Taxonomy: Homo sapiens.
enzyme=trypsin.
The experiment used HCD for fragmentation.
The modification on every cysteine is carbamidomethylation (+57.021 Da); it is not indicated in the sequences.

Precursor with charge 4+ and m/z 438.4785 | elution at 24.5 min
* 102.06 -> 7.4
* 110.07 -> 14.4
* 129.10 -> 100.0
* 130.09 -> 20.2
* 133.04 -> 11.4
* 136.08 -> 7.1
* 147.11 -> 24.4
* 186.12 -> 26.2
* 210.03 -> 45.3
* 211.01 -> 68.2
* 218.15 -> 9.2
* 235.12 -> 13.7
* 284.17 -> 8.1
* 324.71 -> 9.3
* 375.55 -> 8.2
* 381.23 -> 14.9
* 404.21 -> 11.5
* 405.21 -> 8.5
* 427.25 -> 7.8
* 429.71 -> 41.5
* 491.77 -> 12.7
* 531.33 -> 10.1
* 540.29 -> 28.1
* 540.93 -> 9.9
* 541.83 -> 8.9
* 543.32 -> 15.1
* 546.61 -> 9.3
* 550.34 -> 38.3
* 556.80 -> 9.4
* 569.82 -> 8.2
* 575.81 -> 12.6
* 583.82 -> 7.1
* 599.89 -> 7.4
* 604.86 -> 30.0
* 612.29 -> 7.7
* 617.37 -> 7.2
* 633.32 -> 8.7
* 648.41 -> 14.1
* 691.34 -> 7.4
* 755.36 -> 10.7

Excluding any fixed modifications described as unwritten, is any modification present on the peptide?
The answer is no.

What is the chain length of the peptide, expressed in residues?
It has 15 residues.

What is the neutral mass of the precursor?
M = (m/z − 1.00728) × 4 = 1749.885 Da.

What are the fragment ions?
147.11 [y1], 284.17 [y2], 381.23 [y3], 612.29 [y5], 491.77 [y8(2+)], 540.29 [y9(2+)], 575.81 [y10(2+)], 633.32 [y11(2+)], 755.36 [y13(2+)], 546.61 [y14(3+)], 404.21 [b11(3+)], 129.10 [y1-H2O], 130.09 [y1-NH3], 235.12 [b4-NH3(2+)], 102.06 [imm E], 110.07 [imm H], 133.04 [imm C(cam)]

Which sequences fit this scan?
IKEDDAPRTIACPHK
Est. probability: 99%

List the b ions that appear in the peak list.
b11.

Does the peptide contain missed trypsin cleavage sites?
2 altogether: after K2 and R8.